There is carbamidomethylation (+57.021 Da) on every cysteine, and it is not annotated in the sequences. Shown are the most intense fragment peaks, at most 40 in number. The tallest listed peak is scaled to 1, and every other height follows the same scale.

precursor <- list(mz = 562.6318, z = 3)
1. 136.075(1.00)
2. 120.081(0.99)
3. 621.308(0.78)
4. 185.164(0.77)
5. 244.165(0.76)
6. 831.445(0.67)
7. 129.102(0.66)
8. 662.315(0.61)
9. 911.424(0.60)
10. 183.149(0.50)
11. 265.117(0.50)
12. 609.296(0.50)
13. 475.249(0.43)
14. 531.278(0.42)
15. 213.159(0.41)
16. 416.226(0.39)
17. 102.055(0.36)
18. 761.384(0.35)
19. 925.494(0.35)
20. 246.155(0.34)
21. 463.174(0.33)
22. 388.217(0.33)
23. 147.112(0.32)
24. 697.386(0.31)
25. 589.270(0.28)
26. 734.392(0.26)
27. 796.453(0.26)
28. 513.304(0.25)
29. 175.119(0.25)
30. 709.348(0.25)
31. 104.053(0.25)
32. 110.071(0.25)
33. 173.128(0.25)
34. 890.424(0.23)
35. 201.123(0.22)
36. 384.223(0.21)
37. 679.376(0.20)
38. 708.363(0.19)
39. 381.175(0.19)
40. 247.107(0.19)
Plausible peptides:
1. VGDKLPSVEVMEGTPK: 99%
Modified residues: none
Precursor mass error: +1.8 ppm
Backbone bonds with an ion: 8 of 15
From protein: Peroxiredoxin-5 (LOC116306146, A0A6P8J1R1)
Location: 38-53
Order not fixed by the main ion series: V1-L5, P6-S7, E12-T14
Ions assigned:
1. 136.075(1.00) = none
2. 120.081(0.99) = none
3. 621.308(0.78) = none
4. 185.164(0.77) = none
5. 244.165(0.76) = y2
6. 831.445(0.67) = none
7. 129.102(0.66) = a2
8. 662.315(0.61) = y6
9. 911.424(0.60) = none
10. 183.149(0.50) = none
11. 265.117(0.50) = none
12. 609.296(0.50) = none
13. 475.249(0.43) = none
14. 531.278(0.42) = y5
15. 213.159(0.41) = none
16. 416.226(0.39) = none
17. 102.055(0.36) = imm E
18. 761.384(0.35) = y7
19. 925.494(0.35) = b9
20. 246.155(0.34) = none
21. 463.174(0.33) = none
22. 388.217(0.33) = none
23. 147.112(0.32) = y1
24. 697.386(0.31) = b7
25. 589.270(0.28) = none
26. 734.392(0.26) = none
27. 796.453(0.26) = b8
28. 513.304(0.25) = b5
29. 175.119(0.25) = none
30. 709.348(0.25) = none
31. 104.053(0.25) = imm M
32. 110.071(0.25) = none
33. 173.128(0.25) = none
34. 890.424(0.23) = y8
35. 201.123(0.22) = none
36. 384.223(0.21) = y4-H2O
37. 679.376(0.20) = b7-H2O
38. 708.363(0.19) = none
39. 381.175(0.19) = none
40. 247.107(0.19) = none

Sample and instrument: The sample is from Actinia fragacea. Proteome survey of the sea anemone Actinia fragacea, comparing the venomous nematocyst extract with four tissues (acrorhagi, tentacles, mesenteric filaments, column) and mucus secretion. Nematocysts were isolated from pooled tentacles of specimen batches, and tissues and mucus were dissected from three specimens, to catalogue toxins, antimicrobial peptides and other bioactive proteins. The proteins had been digested by trypsin. Tandem mass spectra were obtained on Q Exactive HF.